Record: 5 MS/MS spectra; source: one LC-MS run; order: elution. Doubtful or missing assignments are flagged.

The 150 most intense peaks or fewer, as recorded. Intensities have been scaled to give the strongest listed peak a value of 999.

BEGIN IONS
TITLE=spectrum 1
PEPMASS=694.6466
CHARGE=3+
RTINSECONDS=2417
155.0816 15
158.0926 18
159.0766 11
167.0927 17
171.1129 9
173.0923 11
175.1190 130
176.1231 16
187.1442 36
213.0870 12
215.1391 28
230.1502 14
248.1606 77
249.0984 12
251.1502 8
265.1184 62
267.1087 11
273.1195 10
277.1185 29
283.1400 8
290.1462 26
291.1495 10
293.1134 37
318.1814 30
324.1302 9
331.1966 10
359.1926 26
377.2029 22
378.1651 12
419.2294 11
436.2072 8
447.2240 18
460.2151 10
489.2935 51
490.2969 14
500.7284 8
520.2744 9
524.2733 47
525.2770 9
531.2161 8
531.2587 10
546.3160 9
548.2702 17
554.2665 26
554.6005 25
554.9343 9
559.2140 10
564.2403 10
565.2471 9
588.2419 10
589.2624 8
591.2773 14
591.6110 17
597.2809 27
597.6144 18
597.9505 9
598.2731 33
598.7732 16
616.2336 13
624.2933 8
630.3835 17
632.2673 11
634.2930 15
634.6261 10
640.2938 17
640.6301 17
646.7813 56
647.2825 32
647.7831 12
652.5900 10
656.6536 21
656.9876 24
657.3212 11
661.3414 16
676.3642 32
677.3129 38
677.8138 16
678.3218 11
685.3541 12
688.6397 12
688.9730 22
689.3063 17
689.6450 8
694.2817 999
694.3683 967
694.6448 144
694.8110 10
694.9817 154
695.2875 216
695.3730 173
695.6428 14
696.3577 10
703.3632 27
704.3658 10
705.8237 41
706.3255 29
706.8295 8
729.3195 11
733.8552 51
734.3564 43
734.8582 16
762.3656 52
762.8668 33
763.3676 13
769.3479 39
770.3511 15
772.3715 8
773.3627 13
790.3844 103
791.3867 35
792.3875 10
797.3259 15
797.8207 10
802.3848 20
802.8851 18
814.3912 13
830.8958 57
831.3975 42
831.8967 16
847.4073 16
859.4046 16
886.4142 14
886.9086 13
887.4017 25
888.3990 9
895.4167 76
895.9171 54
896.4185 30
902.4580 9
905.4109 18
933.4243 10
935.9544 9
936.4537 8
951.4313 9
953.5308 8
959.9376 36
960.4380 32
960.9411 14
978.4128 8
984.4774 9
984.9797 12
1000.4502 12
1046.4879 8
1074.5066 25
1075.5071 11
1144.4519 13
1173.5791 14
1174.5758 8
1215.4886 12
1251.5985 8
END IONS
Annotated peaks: 175.1190 y1 +R, 489.2935 y3 +KW, 661.3414 y5 +GD, 790.3844 y6 +E, 905.4109 y7 +D, 531.2587 y8 2+ +R, 624.2933 y9 2+ +E[+57.0215], 705.8237 y10 2+ +Y, 762.3656 y11 2+ +L, 830.8958 y12 2+ +H, 554.2665 y12 3+, 895.4167 y13 2+ +E, 597.2809 y13 3+, 959.9376 y14 2+ +E, 640.2938 y14 3+, 293.1134 b2 +YE, 559.2140 b4 +EH, 589.2624 b8 2+, 646.7813 b9 2+ +D, 797.3259 b12 2+ +EGD, 158.0926 y1-NH3, 772.3715 y6-H2O, 773.3627 y6-NH3, 887.4017 y7-H2O, 886.4142 y13-H2O 2+, 951.4313 y14-NH3 2+, 265.1184 a2, 531.2161 a4, 688.6397 precursor-H2O 3+, 688.9730 precursor-NH3 3+, 694.6448 precursor 3+, 249.0984 int. EH-H2O, 251.1502 int. HL, 267.1087 int. EH, 176.1231 y1 M+1, 490.2969 y3 M+1, 554.6005 y12 3+ M+1, 554.9343 y12 3+ M+2, 597.6144 y13 3+ M+1, 597.9505 y13 3+ M+2, 640.6301 y14 3+ M+1, 647.2825 b9 2+ M+1, 647.7831 b9 2+ M+2, 689.3063 precursor-NH3 3+ M+1, 689.6450 precursor-NH3 3+ M+2, 694.9817 precursor 3+ M+1, 706.3255 y10 2+ M+1, 706.8295 y10 2+ M+2, 762.8668 y11 2+ M+1, 763.3676 y11 2+ M+2, 791.3867 y6 M+1, 792.3875 y6 M+2, 797.8207 b12 2+ M+1, 831.3975 y12 2+ M+1, 831.8967 y12 2+ M+2, 886.9086 y13-H2O 2+ M+1, 888.3990 y7-H2O M+1, 895.9171 y13 2+ M+1, 896.4185 y13 2+ M+2, 960.4380 y14 2+ M+1, 960.9411 y14 2+ M+2
Best hit: YEEHLYE[+57.0215]RDEGDKWR
Confidence: 0.30
Other possibilities: YEEH[+57.0215]LYERDEGDKWR, probability 0.25; YEE[+57.0215]HLYERDEGDKWR, probability 0.20; other, probability 0.25
Positional isomers that this scan does not fully resolve.

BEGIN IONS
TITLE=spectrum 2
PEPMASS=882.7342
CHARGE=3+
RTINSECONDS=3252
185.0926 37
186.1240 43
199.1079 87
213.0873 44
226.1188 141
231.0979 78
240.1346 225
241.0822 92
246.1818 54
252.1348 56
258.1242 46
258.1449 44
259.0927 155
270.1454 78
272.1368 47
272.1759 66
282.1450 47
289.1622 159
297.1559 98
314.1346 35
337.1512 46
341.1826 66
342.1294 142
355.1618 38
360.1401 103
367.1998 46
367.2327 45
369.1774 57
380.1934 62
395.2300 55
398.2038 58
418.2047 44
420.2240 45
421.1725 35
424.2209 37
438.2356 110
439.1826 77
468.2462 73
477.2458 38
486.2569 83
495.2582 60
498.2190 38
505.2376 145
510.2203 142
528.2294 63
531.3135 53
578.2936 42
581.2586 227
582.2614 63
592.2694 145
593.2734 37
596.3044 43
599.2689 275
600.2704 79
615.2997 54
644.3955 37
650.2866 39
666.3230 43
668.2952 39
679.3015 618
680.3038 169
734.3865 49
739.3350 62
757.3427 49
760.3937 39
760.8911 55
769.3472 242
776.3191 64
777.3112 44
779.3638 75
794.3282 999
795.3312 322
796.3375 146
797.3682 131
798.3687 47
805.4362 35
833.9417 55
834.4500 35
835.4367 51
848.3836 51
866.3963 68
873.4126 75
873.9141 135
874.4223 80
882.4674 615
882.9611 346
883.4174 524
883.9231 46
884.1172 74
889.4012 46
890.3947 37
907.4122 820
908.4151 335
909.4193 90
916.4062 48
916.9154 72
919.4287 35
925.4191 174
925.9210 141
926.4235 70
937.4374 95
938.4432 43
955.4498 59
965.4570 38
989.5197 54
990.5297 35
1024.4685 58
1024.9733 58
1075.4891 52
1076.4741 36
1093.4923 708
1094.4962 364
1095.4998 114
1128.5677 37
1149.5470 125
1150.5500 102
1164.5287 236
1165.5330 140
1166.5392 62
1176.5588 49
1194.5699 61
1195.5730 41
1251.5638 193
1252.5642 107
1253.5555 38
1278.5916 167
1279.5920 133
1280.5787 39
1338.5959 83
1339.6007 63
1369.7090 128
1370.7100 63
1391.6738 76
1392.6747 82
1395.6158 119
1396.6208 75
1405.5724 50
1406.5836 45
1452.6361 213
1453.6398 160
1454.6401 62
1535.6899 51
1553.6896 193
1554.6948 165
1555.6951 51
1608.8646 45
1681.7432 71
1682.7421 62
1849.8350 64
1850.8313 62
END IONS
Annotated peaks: 289.1622 y2 +NR, 418.2047 y3 +E, 505.2376 y4 +S, 592.2694 y5 +S, 679.3015 y6 +S, 794.3282 y7 +D, 907.4122 y8 +L, 1093.4923 y9 +W, 1164.5287 y10 +A, 1338.5959 y12 +SS, 1452.6361 y14 +GG, 1681.7432 y17 +GAT, 1849.8350 y19 +PA, 925.4191 y19 2+, 1024.4685 y21 2+ +PT, 259.0927 b2 +EE, 360.1401 b3 +T, 528.2294 b5 +PA, 599.2689 b6 +A, 797.3682 b8 +PT, 965.4570 b10 +PA, 1194.5699 b13 +GAT, 272.1368 y2-NH3, 776.3191 y7-H2O, 889.4012 y8-H2O, 1076.4741 y9-NH3, 916.4062 y19-H2O 2+, 916.9154 y19-NH3 2+, 241.0822 b2-H2O, 342.1294 b3-H2O, 439.1826 b4-H2O, 510.2203 b5-H2O, 581.2586 b6-H2O, 779.3638 b8-H2O, 1176.5588 b13-H2O, 1535.6899 b18-H2O, 231.0979 a2, 199.1079 int. TP, 226.1188 int. PAG, 240.1346 int. PAA, 252.1348 int. TPA-H2O, 258.1242 int. AW, 270.1454 int. TPA, 297.1559 int. PAGA, 341.1826 int. TPAA, 367.1998 int. APTP, 398.2038 int. PAGAT, 424.2209 int. PTPAG, 438.2356 int. PAAPT, 495.2582 int. PTPAGA, 582.2614 b6-H2O M+1, 593.2734 y5 M+1, 600.2704 b6 M+1, 680.3038 y6 M+1, 795.3312 y7 M+1, 796.3375 y7 M+2, 798.3687 b8 M+1, 908.4151 y8 M+1, 909.4193 y8 M+2, 925.9210 y19 2+ M+1, 926.4235 y19 2+ M+2, 1024.9733 y21 2+ M+1, 1094.4962 y9 M+1, 1095.4998 y9 M+2, 1165.5330 y10 M+1, 1166.5392 y10 M+2, 1195.5730 b13 M+1, 1339.6007 y12 M+1, 1453.6398 y14 M+1, 1454.6401 y14 M+2, 1682.7421 y17 M+1, 1850.8313 y19 M+1
Best hit: EETPAAPTPAGATGGSSAWLDSSSENR
Confidence: 0.99
Mods: none; Matched intensity: 62%; Bonds covered: 17 of 26; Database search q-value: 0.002; Taxon: Homo sapiens

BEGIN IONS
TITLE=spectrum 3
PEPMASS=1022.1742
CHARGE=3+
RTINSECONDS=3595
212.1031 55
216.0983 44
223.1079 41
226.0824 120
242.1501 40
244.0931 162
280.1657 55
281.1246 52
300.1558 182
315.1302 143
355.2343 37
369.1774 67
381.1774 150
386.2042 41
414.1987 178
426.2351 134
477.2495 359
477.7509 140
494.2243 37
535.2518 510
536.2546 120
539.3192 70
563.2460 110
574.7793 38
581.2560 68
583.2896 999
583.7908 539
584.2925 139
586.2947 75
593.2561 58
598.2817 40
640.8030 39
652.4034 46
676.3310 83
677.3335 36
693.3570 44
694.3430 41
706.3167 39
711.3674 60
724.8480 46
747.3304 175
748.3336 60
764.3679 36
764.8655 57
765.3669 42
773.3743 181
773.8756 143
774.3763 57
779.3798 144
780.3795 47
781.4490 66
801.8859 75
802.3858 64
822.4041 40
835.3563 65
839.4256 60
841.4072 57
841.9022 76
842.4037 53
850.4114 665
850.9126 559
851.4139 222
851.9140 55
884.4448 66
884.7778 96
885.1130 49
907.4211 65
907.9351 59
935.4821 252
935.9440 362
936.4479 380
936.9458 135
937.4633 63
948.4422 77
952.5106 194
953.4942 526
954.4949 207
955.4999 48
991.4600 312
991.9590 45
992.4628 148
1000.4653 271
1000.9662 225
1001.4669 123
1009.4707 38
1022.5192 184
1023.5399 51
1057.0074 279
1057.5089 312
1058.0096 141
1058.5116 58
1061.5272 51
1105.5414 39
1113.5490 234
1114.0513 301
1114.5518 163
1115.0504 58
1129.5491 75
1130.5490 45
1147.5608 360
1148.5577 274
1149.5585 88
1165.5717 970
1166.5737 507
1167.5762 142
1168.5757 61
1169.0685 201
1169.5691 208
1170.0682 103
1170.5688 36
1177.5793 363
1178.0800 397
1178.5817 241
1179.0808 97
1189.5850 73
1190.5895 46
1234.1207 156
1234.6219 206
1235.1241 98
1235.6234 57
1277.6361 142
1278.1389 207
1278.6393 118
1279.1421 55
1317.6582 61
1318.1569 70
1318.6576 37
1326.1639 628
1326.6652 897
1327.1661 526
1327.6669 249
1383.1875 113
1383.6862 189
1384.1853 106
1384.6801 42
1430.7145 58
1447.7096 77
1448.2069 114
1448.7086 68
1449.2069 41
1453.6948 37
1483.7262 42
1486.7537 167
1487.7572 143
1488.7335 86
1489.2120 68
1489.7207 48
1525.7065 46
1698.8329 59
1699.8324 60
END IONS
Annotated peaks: 586.2947 y5, 953.4942 y9, 477.2495 y9 2+, 1165.5717 y11 +PD, 583.2896 y11 2+, 640.8030 y12 2+ +D, 724.8480 y14 2+ +PA, 773.3743 y15 2+ +P, 801.8859 y16 2+ +G, 850.4114 y17 2+ +P, 935.9440 y19 2+ +GN, 1000.4653 y20 2+ +E, 1057.0074 y21 2+ +L, 1113.5490 y22 2+ +L, 1177.5793 y23 2+ +Q, 1234.1207 y24 2+ +I, 1277.6361 y25 2+ +S, 1326.1639 y26 2+ +P, 1383.1875 y27 2+ +N, 1447.7096 y28 2+ +E, 300.1558 b3 +VAE, 414.1987 b4 +N, 598.2817 b6 +PS, 711.3674 b7 +I, 839.4256 b8 +Q, 952.5106 b9 +L, 1147.5608 y11-H2O, 574.7793 y11-NH3 2+, 764.3679 y15-H2O 2+, 764.8655 y15-NH3 2+, 841.4072 y17-H2O 2+, 841.9022 y17-NH3 2+, 991.4600 y20-H2O 2+, 1169.0685 y23-NH3 2+, 1317.6582 y26-NH3 2+, 494.2243 b5-NH3, 581.2560 b6-NH3, 693.3570 b7-H2O, 694.3430 b7-NH3, 822.4041 b8-NH3, 935.4821 b9-NH3, 386.2042 a4, 212.1031 int. NP, 216.0983 int. EN-CO, 226.0824 int. EN-H2O, 242.1501 int. IQ, 244.0931 int. EN, 315.1302 int. AEN, 355.2343 int. IQL, 381.1774 int. PPAD, 426.2351 int. PSIQ, 535.2518 int. PGPPAD, 539.3192 int. PSIQL, 593.2561 int. PPADPD, 652.4034 int. PSIQLL, 477.7509 y9 2+ M+1, 536.2546 int. PGPPAD M+1, 583.7908 y11 2+ M+1, 584.2925 y11 2+ M+2, 765.3669 y15-NH3 2+ M+1, 773.8756 y15 2+ M+1, 774.3763 y15 2+ M+2, 802.3858 y16 2+ M+1, 842.4037 y17-NH3 2+ M+1, 850.9126 y17 2+ M+1, 851.4139 y17 2+ M+2, 851.9140 y17 2+ M+3, 936.4479 y19 2+ M+1, 936.9458 y19 2+ M+2, 954.4949 y9 M+1, 955.4999 y9 M+2, 991.9590 y20-H2O 2+ M+1, 1000.9662 y20 2+ M+1, 1001.4669 y20 2+ M+2, 1057.5089 y21 2+ M+1, 1058.0096 y21 2+ M+2, 1058.5116 y21 2+ M+3, 1114.0513 y22 2+ M+1, 1114.5518 y22 2+ M+2, 1115.0504 y22 2+ M+3, 1148.5577 y11-H2O M+1, 1149.5585 y11-H2O M+2, 1166.5737 y11 M+1, 1167.5762 y11 M+2, 1168.5757 y11 M+3, 1169.5691 y23-NH3 2+ M+1, 1170.0682 y23-NH3 2+ M+2, 1170.5688 y23-NH3 2+ M+3, 1178.0800 y23 2+ M+1, 1178.5817 y23 2+ M+2, 1179.0808 y23 2+ M+3, 1234.6219 y24 2+ M+1, 1235.1241 y24 2+ M+2, 1235.6234 y24 2+ M+3, 1278.1389 y25 2+ M+1, 1278.6393 y25 2+ M+2, 1279.1421 y25 2+ M+3, 1318.1569 y26-NH3 2+ M+1, 1318.6576 y26-NH3 2+ M+2, 1326.6652 y26 2+ M+1, 1327.1661 y26 2+ M+2, 1327.6669 y26 2+ M+3, 1383.6862 y27 2+ M+1, 1384.1853 y27 2+ M+2, 1384.6801 y27 2+ M+3, 1448.2069 y28 2+ M+1, 1448.7086 y28 2+ M+2, 1449.2069 y28 2+ M+3
Best hit: VAENPSIQLLEGNPGPPADPDGGPRPQADR
Confidence: 0.99
Mods: none; Matched intensity: 87%; Bonds covered: 18 of 29; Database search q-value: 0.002; Taxon: Homo sapiens

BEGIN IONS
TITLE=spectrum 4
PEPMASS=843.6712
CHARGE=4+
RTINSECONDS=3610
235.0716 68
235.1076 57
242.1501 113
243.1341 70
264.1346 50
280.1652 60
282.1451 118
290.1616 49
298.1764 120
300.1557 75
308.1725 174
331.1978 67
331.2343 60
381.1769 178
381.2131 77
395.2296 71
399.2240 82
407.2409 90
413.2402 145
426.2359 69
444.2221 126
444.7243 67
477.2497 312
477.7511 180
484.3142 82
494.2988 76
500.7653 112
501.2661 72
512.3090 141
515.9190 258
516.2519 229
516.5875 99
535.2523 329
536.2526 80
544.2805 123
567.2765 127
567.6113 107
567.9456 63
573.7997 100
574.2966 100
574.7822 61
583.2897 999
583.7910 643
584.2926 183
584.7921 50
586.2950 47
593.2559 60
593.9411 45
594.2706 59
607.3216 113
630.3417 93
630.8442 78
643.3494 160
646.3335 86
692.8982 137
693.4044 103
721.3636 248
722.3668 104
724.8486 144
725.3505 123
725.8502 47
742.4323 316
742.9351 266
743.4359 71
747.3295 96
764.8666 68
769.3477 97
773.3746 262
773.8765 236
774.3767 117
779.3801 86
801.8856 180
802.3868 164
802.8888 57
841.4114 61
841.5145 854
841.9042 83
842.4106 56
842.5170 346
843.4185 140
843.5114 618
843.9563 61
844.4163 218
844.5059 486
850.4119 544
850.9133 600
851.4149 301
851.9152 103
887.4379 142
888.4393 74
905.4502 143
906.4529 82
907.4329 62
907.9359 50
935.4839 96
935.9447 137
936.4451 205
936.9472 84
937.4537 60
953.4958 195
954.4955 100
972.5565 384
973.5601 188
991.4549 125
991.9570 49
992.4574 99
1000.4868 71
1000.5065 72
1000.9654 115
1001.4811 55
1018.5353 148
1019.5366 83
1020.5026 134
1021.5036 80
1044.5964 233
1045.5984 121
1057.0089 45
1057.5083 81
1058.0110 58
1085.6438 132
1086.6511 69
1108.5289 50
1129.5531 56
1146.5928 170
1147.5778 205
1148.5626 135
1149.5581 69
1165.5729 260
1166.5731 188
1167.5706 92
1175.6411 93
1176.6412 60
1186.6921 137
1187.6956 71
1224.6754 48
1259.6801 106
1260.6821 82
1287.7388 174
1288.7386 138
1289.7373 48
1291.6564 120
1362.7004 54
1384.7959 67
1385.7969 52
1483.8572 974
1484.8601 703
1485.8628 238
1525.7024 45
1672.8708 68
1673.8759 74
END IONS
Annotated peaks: 586.2950 y5, 953.4958 y9, 477.2497 y9 2+, 1165.5729 y11 +PD, 583.2897 y11 2+, 724.8486 y14 2+ +PAD, 773.3746 y15 2+ +P, 515.9190 y15 3+, 801.8856 y16 2+ +G, 850.4119 y17 2+ +P, 567.2765 y17 3+, 907.4329 y18 2+ +N, 935.9447 y19 2+ +G, 1057.0089 y21 2+ +LE, 308.1725 b3 +GIH, 407.2409 b4 +V, 607.3216 b6 +AE, 721.3636 b7 +N, 905.4502 b9 +PS, 1018.5353 b10 +I, 1146.5928 b11 +Q, 573.7997 b11 2+, 1259.6801 b12 +L, 630.3417 b12 2+, 1672.8708 b16, 935.4839 y9-H2O, 574.7822 y11-NH3 2+, 764.8666 y15-NH3 2+, 841.4114 y17-H2O 2+, 841.9042 y17-NH3 2+, 991.4549 y20-H2O 2+, 290.1616 b3-H2O, 887.4379 b9-H2O, 444.2221 b9-H2O 2+, 500.7653 b10-H2O 2+, 242.1501 int. IQ, 243.1341 int. LE, 280.1652 int. PSI-H2O, 282.1451 int. VAE-H2O, 298.1764 int. PSI, 300.1557 int. VAE, 381.1769 int. PPAD, 413.2402 int. LLEG, 426.2359 int. PSIQ, 535.2523 int. PGPPAD, 593.2559 int. PPADPD, 444.7243 b9-H2O 2+ M+1, 477.7511 y9 2+ M+1, 501.2661 b10-H2O 2+ M+1, 516.2519 y15 3+ M+1, 516.5875 y15 3+ M+2, 536.2526 int. PGPPAD M+1, 567.6113 y17 3+ M+1, 567.9456 y17 3+ M+2, 574.2966 b11 2+ M+1, 583.7910 y11 2+ M+1, 584.2926 y11 2+ M+2, 584.7921 y11 2+ M+3, 630.8442 b12 2+ M+1, 722.3668 b7 M+1, 725.3505 y14 2+ M+1, 725.8502 y14 2+ M+2, 773.8765 y15 2+ M+1, 774.3767 y15 2+ M+2, 802.3868 y16 2+ M+1, 802.8888 y16 2+ M+2, 842.4106 y17-NH3 2+ M+1, 850.9133 y17 2+ M+1, 851.4149 y17 2+ M+2, 851.9152 y17 2+ M+3, 888.4393 b9-H2O M+1, 906.4529 b9 M+1, 907.9359 y18 2+ M+1, 936.4451 y19 2+ M+1, 936.9472 y19 2+ M+2, 937.4537 y19 2+ M+3, 954.4955 y9 M+1, 991.9570 y20-H2O 2+ M+1, 992.4574 y20-H2O 2+ M+2, 1019.5366 b10 M+1, 1057.5083 y21 2+ M+1, 1058.0110 y21 2+ M+2, 1166.5731 y11 M+1, 1167.5706 y11 M+2, 1260.6821 b12 M+1, 1673.8759 b16 M+1
Best hit: GIHVAENPSIQLLEGNPGPPADPDGGPRPQADR
Confidence: 0.99
Mods: none; Matched intensity: 55%; Bonds covered: 17 of 32; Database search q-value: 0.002; Taxon: Homo sapiens

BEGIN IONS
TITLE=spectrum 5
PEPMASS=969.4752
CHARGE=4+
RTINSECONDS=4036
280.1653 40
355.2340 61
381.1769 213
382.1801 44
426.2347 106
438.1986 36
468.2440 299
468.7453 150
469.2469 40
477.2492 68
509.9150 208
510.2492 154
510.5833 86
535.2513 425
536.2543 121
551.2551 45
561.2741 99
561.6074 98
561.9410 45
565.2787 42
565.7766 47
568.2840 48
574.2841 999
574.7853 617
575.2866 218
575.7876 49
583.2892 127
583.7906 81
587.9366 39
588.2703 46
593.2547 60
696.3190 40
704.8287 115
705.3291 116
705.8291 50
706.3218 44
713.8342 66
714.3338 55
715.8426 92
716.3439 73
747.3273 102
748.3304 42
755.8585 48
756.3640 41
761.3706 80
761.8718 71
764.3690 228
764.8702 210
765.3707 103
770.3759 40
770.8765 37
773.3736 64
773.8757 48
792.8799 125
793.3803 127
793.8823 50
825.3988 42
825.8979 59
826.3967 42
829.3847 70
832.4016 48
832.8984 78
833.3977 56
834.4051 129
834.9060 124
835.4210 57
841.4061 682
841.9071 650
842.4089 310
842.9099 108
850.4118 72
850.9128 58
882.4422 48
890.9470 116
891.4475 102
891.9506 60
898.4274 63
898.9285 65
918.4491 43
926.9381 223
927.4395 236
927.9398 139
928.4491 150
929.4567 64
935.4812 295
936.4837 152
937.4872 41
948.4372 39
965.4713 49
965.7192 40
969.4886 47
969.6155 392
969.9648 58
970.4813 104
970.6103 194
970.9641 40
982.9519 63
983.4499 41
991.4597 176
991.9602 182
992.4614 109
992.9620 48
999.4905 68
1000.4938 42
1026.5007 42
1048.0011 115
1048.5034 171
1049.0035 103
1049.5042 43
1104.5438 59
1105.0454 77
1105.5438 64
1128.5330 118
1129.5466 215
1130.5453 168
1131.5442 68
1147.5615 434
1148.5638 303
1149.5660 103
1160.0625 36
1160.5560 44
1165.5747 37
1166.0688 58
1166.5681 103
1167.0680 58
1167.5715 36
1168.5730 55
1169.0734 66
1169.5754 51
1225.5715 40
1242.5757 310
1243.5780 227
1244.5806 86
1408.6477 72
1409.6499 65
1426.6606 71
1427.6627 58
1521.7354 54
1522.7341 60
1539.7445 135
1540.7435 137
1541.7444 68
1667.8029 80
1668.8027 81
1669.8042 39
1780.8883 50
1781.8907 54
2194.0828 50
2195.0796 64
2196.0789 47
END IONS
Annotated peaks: 568.2840 y5, 935.4812 y9, 468.2440 y9 2+, 1147.5615 y11 +PD, 574.2841 y11 2+, 715.8426 y14 2+ +PAD, 764.3690 y15 2+ +P, 509.9150 y15 3+, 792.8799 y16 2+ +G, 841.4061 y17 2+ +P, 561.2741 y17 3+, 898.4274 y18 2+ +N, 926.9381 y19 2+ +G, 991.4597 y20 2+ +E, 1048.0011 y21 2+ +L, 1104.5438 y22 2+ +L, 1168.5730 y23 2+ +Q, 829.3847 b8, 999.4905 b10 +VA, 1128.5330 b11 +E, 1242.5757 b12 +N, 1426.6606 b14 +PS, 713.8342 b14 2+, 1539.7445 b15 +I, 770.3759 b15 2+, 1667.8029 b16 +Q, 834.4051 b16 2+, 1780.8883 b17 +L, 890.9470 b17 2+, 2194.0828 b21, 551.2551 y5-NH3, 918.4491 y9-NH3, 1129.5466 y11-H2O, 565.2787 y11-H2O 2+, 565.7766 y11-NH3 2+, 755.8585 y15-NH3 2+, 832.4016 y17-H2O 2+, 832.8984 y17-NH3 2+, 982.9519 y20-NH3 2+, 1160.0625 y23-NH3 2+, 1408.6477 b14-H2O, 704.8287 b14-H2O 2+, 1521.7354 b15-H2O, 761.3706 b15-H2O 2+, 825.3988 b16-H2O 2+, 825.8979 b16-NH3 2+, 882.4422 b17-NH3 2+, 1165.5747 b23-H2O 2+, 1166.0688 b23-NH3 2+, 355.2340 int. IQL, 381.1769 int. PPAD, 426.2347 int. PSIQ, 535.2513 int. PGPPAD, 593.2547 int. PPADPD, 382.1801 int. PPAD M+1, 468.7453 y9 2+ M+1, 469.2469 y9 2+ M+2, 510.2492 y15 3+ M+1, 510.5833 y15 3+ M+2, 536.2543 int. PGPPAD M+1, 561.6074 y17 3+ M+1, 561.9410 y17 3+ M+2, 574.7853 y11 2+ M+1, 575.2866 y11 2+ M+2, 575.7876 y11 2+ M+3, 705.3291 b14-H2O 2+ M+1, 705.8291 b14-H2O 2+ M+2, 714.3338 b14 2+ M+1, 716.3439 y14 2+ M+1, 756.3640 y15-NH3 2+ M+1, 761.8718 b15-H2O 2+ M+1, 764.8702 y15 2+ M+1, 765.3707 y15 2+ M+2, 770.8765 b15 2+ M+1, 793.3803 y16 2+ M+1, 793.8823 y16 2+ M+2, 826.3967 b16-NH3 2+ M+1, 833.3977 y17-NH3 2+ M+1, 834.9060 b16 2+ M+1, 841.9071 y17 2+ M+1, 842.4089 y17 2+ M+2, 842.9099 y17 2+ M+3, 891.4475 b17 2+ M+1, 891.9506 b17 2+ M+2, 898.9285 y18 2+ M+1, 927.4395 y19 2+ M+1, 927.9398 y19 2+ M+2, 928.4491 y19 2+ M+3, 936.4837 y9 M+1, 937.4872 y9 M+2, 983.4499 y20-NH3 2+ M+1, 991.9602 y20 2+ M+1, 992.4614 y20 2+ M+2, 992.9620 y20 2+ M+3, 1000.4938 b10 M+1, 1048.5034 y21 2+ M+1, 1049.0035 y21 2+ M+2, 1049.5042 y21 2+ M+3, 1105.0454 y22 2+ M+1, 1105.5438 y22 2+ M+2, 1130.5453 y11-H2O M+1, 1131.5442 y11-H2O M+2, 1148.5638 y11 M+1, 1149.5660 y11 M+2, 1160.5560 y23-NH3 2+ M+1, 1166.5681 b23-NH3 2+ M+1, 1167.0680 b23-NH3 2+ M+2, 1167.5715 b23-NH3 2+ M+3, 1169.0734 y23 2+ M+1, 1169.5754 y23 2+ M+2, 1243.5780 b12 M+1, 1244.5806 b12 M+2, 1409.6499 b14-H2O M+1, 1427.6627 b14 M+1, 1522.7341 b15-H2O M+1, 1540.7435 b15 M+1, 1541.7444 b15 M+2, 1668.8027 b16 M+1, 1669.8042 b16 M+2, 1781.8907 b17 M+1, 2195.0796 b21 M+1, 2196.0789 b21 M+2
Best hit: SEGTFGIHVAENPSIQLLEGNPGPPADPDGGPRPQAD[-18.0106]R
Confidence: 0.80
Other possibilities: other, probability 0.20

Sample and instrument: The sample is from Homo sapiens. Conditions of this sample: strain: HEK293; material: immunoprecipitated MAVS protein gel band; genotype: MAVS overexpression (plasmid transfection); time: 24 h after transfection; extract: MAVS immunoprecipitation, in-gel trypsin digest. The proteins underwent trypsin digestion. These are HCD spectra acquired on Orbitrap Exploris 480.